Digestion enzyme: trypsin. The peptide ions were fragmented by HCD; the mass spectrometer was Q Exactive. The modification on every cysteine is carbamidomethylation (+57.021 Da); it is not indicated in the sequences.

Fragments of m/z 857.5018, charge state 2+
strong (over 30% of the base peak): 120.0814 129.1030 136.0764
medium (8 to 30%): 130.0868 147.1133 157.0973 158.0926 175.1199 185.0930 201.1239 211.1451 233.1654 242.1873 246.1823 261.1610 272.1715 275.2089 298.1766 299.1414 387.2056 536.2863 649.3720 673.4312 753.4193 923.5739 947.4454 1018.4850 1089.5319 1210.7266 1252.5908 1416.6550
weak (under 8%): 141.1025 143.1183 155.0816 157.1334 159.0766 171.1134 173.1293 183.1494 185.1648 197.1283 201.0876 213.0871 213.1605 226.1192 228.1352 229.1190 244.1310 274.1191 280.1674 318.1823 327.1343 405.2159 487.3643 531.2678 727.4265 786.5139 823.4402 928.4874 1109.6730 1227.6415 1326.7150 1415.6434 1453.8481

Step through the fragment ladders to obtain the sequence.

The precursor m/z of 857.5018 at charge 2+ translates to a neutral mass of 1712.989 Da.

y ions read from the C-terminal end; the starting point is water plus a proton (19.018):
y1 147.1133: +128.0955 = K
y2 275.2089: +128.0956 = K
y4 487.3643: +212.1554 = a gap (could be L/I + V, in either order)
y(n) 673.4312: +186.0669 = a gap (could be W, or A + D, or E + G, in either order)
y(n) 786.5139: +113.0827 = L/I
y(n) 923.5739: +137.0600 = H
y(n) 1109.6730: +186.0991 = a gap (could be W, or S + V, in either order)
y(n) 1210.7266: +101.0536 = T
y(n) 1453.8481: +243.1215 = a gap (could be D + K, or R + S, in either order)
MH+ - last y ion: 260.15 = a gap (could be F + L/I, in either order)

The b ladder begins at 1.007 (a proton) and is read from the N-terminus:
b2 261.1610: +260.1537 = a gap (could be F + L/I, in either order)
b3 318.1823: +57.0213 = G
b4 405.2159: +87.0336 = S
b(n) 928.4874: +523.2715 = unidentified residues
b(n) 1227.6415: +299.1541 = a gap (could be L/I + W, in either order)
b(n) 1326.7150: +99.0735 = V
MH+ less water exceeds the last b ion by 369.27, corresponding to unidentified residues

The complement of y 1210.7266 lies 99.06 from b 405.2159: V
The complement of y 275.2089 lies 113.08 from b 1326.7150: L/I

What the steps support is (260.1537 Da)GSVT(186.0991 Da)HL(186.0669 Da)VLKK; they leave the rest open. Each L may be isoleucine.

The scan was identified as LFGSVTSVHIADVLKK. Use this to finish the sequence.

260.1537 = LF (calculated 260.152)
186.0991 = SV (calculated 186.100)
186.0669 = AD (calculated 186.064)
Total: 1712.983 Da calculated, 1712.989 Da from the precursor.

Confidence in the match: 0.99
Peak annotations:
* 147.1133 = y1+
* 275.2089 = y2+
* 487.3643 = y4+
* 673.4312 = y6+
* 786.5139 = y7+
* 923.5739 = y8+
* 1109.6730 = y10+
* 1210.7266 = y11+
* 1453.8481 = y14+
* 727.4265 = y14++
* 261.1610 = b2+
* 318.1823 = b3+
* 405.2159 = b4+
* 928.4874 = b9+
* 1227.6415 = b12+
* 1326.7150 = b13+
* 129.1030 = y1-H2O+
* 130.0868 = y1-NH3+
* 387.2056 = b4-H2O+
* 233.1654 = a2+
* 226.1192 = internal GSV-H2O
* 244.1310 = internal GSV
* 120.0814 = imm(F)